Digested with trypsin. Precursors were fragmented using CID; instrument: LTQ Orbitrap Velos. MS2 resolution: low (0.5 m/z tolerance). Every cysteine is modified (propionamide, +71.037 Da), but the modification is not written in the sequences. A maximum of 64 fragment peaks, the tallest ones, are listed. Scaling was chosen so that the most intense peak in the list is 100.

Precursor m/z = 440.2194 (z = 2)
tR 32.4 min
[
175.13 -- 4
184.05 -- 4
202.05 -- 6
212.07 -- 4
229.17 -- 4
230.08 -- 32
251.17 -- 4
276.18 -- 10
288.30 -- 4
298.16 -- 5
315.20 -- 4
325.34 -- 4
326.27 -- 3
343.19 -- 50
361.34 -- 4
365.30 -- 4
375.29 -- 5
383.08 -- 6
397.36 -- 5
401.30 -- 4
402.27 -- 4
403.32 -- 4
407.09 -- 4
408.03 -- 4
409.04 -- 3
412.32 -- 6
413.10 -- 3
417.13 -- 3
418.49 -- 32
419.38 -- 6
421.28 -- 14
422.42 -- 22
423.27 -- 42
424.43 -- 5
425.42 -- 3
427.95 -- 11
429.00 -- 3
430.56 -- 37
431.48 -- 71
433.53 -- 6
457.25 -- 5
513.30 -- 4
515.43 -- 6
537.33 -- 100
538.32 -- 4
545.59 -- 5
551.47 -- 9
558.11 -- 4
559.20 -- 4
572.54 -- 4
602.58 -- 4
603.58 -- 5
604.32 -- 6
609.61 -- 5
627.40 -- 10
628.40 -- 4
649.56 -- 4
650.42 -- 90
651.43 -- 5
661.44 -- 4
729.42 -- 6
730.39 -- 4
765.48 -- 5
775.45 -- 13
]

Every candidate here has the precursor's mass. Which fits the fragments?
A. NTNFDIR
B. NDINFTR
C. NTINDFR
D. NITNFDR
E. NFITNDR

B fits best. Matching the b and y ions to the spectrum gives 5 for A, 12 for B, 6 for C, 6 for D and 4 for E.

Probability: 0.99
Labelled peaks: y1 at 175.13, a2 at 202.05, b2-H2O at 212.07, b2 at 230.08, y2 at 276.18, a3 at 315.20, b3 at 343.19, y3 at 423.27, y3 isotope at 424.43, precursor-H2O 2+ at 431.48, b4 at 457.25, y4 at 537.33, y4 isotope at 538.32, b5 at 604.32, y5 at 650.42, y5 isotope at 651.43, y6 at 765.48